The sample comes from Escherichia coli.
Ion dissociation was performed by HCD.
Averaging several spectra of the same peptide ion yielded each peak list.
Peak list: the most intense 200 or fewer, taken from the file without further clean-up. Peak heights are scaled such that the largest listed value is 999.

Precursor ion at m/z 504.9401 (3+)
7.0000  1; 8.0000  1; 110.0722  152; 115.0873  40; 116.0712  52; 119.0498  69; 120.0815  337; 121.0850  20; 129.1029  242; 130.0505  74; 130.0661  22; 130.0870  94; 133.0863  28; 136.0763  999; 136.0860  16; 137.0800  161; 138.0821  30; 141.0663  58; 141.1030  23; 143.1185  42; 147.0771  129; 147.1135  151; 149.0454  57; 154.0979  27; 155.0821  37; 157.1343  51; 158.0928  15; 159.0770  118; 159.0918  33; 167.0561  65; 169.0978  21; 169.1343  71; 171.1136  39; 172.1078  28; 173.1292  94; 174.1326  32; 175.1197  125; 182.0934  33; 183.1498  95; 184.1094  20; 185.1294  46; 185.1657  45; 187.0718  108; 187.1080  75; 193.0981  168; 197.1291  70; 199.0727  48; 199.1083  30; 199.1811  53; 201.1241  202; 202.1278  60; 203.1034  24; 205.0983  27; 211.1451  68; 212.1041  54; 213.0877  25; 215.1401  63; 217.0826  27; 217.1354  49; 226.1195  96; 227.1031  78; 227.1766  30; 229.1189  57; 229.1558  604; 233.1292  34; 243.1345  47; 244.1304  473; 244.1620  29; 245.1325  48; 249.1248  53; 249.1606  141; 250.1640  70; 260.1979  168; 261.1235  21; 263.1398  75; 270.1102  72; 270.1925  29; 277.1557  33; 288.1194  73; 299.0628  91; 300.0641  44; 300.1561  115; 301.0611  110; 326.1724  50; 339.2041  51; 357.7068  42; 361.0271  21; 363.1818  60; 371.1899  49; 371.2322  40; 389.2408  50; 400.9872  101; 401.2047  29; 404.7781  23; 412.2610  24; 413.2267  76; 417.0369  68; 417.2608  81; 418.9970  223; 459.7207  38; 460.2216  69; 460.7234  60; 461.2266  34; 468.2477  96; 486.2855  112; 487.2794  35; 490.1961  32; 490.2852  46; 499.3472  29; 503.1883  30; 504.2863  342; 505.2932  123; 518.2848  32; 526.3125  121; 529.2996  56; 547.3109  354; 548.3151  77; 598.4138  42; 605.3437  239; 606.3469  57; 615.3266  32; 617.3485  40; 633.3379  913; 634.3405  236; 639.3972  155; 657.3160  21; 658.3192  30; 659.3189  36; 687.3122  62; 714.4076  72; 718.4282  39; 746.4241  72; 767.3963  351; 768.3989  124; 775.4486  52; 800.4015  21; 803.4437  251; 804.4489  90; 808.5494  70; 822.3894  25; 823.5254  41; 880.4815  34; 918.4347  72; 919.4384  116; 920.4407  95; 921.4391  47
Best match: RLFSELGYGTELK - 0.99
Molecular formula: C69H109N17O21
Ions assigned: 120.0815: Imm-F | 121.0850: Imm-F 13C | 129.1029: y1-H2O | 130.0870: y1-NH3 | 136.0763: Imm-Y | 137.0800: Imm-Y 13C | 138.0821: Imm-Y 13C2 | 141.0663: internal-GT-H2O | 143.1185: internal-LG-CO | 147.1135: y1 | 159.0770: internal-GT | 171.1136: internal-LG | 199.0727: internal-SE-H2O | 215.1401: internal-EL-CO | 217.0826: internal-SE | 243.1345: internal-EL | 260.1979: y2 | 270.1102: internal-GTE-H2O | 270.1925: b2 | 288.1194: internal-GTE | 300.1561: internal-ELG | 371.2322: y3-H2O | 389.2408: y3 | 401.2047: internal-GTEL | 417.2608: b3 | 486.2855: b4-H2O | 490.2852: y4 | 529.2996: y5-H2O | 547.3109: y5 | 548.3151: y5 13C | 605.3437: a5 | 606.3469: a5 13C | 615.3266: b5-H2O | 633.3379: b5 | 634.3405: b5 13C | 718.4282: a6 | 746.4241: b6 | 767.3963: y7 | 768.3989: y7 13C | 775.4486: a7 | 803.4437: b7 | 804.4489: b7 13C | 880.4815: y8